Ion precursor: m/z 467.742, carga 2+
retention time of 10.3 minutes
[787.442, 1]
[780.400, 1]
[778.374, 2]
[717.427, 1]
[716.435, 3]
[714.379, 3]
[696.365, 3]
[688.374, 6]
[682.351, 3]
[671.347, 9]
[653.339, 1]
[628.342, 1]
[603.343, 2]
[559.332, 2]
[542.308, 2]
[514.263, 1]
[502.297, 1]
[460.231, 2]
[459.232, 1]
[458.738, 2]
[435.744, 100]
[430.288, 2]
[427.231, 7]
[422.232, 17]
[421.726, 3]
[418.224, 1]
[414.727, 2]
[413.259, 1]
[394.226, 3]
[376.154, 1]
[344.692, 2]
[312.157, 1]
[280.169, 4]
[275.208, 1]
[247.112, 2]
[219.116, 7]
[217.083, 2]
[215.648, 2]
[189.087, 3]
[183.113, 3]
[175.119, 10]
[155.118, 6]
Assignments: 175.12 y1+, 430.29 y3+, 559.33 y4+, 280.17 y4++, 688.37 y5+, 344.69 y5++, 787.44 y6+, 394.23 y6++, 247.11 b2+, 376.15 b3+, 413.26 y3-NH3+, 542.31 y4-NH3+, 671.35 y5-NH3+, 183.11 b2-CH4SO+, 312.16 b3-CH4SO+, 696.37 b6-CH4SO+, 219.12 a2+, 435.74 precursor-CH4SO++, 458.74 precursor-H2O++, 459.23 precursor-NH3++, 514.26 EEVR internal
Sequence: M[Oxidation]VEEVRR
Assignment confidence: 99%
Calculated mass: 933.4702 Da
Cleavages seen: 5 of 6
Neutral mass: 933.469 Da

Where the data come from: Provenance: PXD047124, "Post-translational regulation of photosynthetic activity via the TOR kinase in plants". Source organism: Nicotiana benthamiana. Experimental condition: material: leaf; treatment: biotin labelling; extract: streptavidin enrichment of biotinylated proteins. Digestion of the proteins employed trypsin. MS2 spectra: HCD, acquired on Q Exactive.